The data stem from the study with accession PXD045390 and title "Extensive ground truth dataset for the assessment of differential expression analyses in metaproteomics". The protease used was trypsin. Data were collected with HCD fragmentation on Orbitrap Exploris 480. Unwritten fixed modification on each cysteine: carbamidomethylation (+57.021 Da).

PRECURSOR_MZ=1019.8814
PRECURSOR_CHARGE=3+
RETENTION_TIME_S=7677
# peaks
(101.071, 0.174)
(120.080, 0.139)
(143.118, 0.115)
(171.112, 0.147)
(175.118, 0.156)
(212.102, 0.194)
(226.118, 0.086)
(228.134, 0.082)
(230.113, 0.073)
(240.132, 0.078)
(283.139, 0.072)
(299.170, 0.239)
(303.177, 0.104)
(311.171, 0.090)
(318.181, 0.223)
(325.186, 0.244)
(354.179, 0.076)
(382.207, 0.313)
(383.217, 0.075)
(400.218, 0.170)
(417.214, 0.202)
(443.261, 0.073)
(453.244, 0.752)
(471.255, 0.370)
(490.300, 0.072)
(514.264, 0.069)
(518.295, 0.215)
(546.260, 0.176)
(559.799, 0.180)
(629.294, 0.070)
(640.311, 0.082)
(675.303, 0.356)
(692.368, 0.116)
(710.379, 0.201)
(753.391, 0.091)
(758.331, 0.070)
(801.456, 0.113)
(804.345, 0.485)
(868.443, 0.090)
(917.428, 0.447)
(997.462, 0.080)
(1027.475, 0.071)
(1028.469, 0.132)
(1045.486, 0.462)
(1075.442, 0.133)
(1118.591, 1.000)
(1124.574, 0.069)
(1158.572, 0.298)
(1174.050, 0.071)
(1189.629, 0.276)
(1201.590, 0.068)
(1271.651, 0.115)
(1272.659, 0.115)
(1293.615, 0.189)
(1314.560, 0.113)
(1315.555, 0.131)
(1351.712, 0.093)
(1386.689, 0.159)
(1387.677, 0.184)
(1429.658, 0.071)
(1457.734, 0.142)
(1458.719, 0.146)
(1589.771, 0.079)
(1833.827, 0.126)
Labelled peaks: y1 = 175.118, y9 = 801.456, y12 = 1118.591, y12^2+ = 559.799, y13 = 1189.629, b2 = 171.112, b3 = 318.181, b5 = 518.295, a2 = 143.118, a5 = 490.300, APG internal = 226.118, GGL internal = 228.134, immonium F = 120.080
Possible peptides:
1. GIFVTPSDSLAILAANANLAPGYSGGLAGIAR (prob. 60%)
Observed mass: 3056.622 Da
Probable second peptide in the scan: AVQTAPAAPMTAIDEMADLLQLEEENQR/3 at m/z 1019.16, with b3 = 299.170, y2 = 303.177, b4 = 400.218, b5 = 471.255, y4 = 546.260, y5 = 675.303, b8 = 710.379, y6 = 804.345, y7 = 917.428, y8 = 1045.486, y9 = 1158.572, y10 = 1271.651, y11 = 1386.689